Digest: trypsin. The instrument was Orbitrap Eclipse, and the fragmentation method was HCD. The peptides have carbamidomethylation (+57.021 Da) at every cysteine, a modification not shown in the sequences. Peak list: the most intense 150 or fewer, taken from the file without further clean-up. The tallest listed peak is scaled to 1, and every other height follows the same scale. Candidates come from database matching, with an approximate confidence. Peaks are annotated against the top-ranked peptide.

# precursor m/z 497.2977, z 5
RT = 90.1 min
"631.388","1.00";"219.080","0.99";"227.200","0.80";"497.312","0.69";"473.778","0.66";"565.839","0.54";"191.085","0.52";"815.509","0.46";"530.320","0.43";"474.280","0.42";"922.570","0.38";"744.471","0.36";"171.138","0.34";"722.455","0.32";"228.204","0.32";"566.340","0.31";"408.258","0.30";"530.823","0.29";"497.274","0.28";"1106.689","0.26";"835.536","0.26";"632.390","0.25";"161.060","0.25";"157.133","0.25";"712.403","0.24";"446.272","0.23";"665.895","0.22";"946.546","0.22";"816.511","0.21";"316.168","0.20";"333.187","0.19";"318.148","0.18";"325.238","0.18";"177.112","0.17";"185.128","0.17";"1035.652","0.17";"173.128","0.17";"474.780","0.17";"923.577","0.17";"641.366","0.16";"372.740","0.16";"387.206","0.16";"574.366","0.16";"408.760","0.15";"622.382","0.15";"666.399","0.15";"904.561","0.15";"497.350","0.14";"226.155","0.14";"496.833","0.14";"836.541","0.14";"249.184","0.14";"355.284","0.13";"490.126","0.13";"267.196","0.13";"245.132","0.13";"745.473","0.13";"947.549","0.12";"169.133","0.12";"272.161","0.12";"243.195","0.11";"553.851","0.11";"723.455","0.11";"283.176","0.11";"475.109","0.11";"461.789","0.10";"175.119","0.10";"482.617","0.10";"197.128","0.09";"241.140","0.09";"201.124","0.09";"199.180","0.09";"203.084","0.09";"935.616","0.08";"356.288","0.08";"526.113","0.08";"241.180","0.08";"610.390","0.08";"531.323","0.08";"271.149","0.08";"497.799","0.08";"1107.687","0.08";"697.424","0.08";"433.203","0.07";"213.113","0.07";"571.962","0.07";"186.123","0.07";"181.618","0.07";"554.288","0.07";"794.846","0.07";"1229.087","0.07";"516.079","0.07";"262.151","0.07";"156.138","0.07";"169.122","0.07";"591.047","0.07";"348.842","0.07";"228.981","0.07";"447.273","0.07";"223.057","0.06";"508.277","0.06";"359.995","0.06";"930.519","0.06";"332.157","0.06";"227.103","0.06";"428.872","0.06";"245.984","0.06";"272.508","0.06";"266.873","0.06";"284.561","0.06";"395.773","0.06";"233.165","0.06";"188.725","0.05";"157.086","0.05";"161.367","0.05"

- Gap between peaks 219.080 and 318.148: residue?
  Gap of 99.068 observed, consistent with residue mass 99.068 for valine (V).

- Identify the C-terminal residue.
  R, arginine.

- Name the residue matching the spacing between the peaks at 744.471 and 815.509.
  That is a gap of 71.038, so it matches alanine (A) (residue mass 71.037).

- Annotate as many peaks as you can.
  175.12 y(1), 262.15 y(2), 333.19 y(3), 446.27 y(4), 574.37 y(5), 631.39 y(6), 744.47 y(7), 372.74 y(7)²⁺, 815.51 y(8), 408.26 y(8)²⁺, 272.51 y(8)³⁺, 946.55 y(9), 473.78 y(9)²⁺, 530.32 y(10)²⁺, 565.84 y(11)²⁺, 622.38 y(12)²⁺, 665.90 y(13)²⁺, 219.08 b(2), 318.15 b(3), 191.09 a(2), 157.13 int. LA-CO, 169.13 int. VP-CO, 173.13 int. IS-CO, 185.13 int. LA, 186.12 int. KG, 197.13 int. VP, 201.12 int. IS, 203.08 int. MA, 226.16 int. PK, 245.13 int. LM, 272.16 int. GTL, 283.18 int. PKG, 316.17 int. ALM, 387.21 int. ALMA, 497.31 int. PKGTL, 610.39 int. PKGTLI, 408.76 y(8)²⁺ isotope, 447.27 y(4) isotope, 474.28 y(9)²⁺ isotope, 474.78 y(9)²⁺ 2nd isotope, 530.82 y(10)²⁺ isotope, 531.32 y(10)²⁺ 2nd isotope, 566.34 y(11)²⁺ isotope, 632.39 y(6) isotope, 666.40 y(13)²⁺ isotope, 745.47 y(7) isotope, 816.51 y(8) isotope, 947.55 y(9) isotope

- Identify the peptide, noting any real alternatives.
  SMVPKPKGTLISLALMAIGKLASR
Confidence in the match: 99%

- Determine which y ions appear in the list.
  y1, y2, y3, y4, y5, y6, y7, y8, y9, y10, y11, y12 and y13.